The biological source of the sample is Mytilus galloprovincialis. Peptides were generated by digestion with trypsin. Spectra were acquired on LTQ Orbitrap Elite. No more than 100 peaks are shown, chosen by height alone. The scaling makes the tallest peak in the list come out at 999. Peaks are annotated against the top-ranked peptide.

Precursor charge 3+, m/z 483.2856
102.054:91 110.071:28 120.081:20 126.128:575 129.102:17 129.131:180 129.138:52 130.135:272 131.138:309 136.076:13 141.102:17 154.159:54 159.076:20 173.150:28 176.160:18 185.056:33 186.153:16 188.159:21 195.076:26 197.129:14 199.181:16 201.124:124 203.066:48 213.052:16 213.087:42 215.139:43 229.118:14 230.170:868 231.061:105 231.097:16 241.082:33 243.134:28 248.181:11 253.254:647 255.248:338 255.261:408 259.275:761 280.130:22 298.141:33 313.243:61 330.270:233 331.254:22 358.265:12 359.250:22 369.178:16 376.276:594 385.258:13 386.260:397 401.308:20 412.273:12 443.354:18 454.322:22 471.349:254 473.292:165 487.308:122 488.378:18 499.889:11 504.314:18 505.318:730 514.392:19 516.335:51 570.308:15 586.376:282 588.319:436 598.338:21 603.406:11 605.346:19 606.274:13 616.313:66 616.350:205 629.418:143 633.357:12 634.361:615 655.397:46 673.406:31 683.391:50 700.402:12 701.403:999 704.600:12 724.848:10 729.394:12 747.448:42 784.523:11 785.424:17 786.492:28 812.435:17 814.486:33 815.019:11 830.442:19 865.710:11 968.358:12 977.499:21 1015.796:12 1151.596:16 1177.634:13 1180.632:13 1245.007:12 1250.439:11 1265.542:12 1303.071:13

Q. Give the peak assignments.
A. E immonium at 102.054, tag reporter at 126.128, tag reporter at 129.131, tag reporter at 129.138, tag reporter at 130.135, tag reporter at 131.138, intact tag at 230.170, y1-18 at 358.265, y1-17 at 359.250, y1 at 376.276, a2 at 443.354, b2-17 at 454.322, b2 at 471.349, y2-18 at 487.308, y2 at 505.318, b3 at 586.376, internal-K[TMT6plex]DD at 588.319, y3-18 at 616.350, y3 at 634.361, a4 at 673.406, b4-18 at 683.391, b4 at 701.403, y4 at 747.448, a5 at 786.492, b5 at 814.486, y6 at 977.499

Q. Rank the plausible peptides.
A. LK[TMT6plex]DDLEEK[TMT6plex]
Confidence in the match: very strong

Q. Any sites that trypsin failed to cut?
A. The number of missed sites is 1: after K2.

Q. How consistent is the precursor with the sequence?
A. m/z (calc) = 483.2851; error = +1.0 ppm.

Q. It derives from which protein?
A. Tropomyosin (MGAL_10B038529, A0A8B6F9E9), residues 27 to 34.

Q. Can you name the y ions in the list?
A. y1, y2, y3, y4 and y6.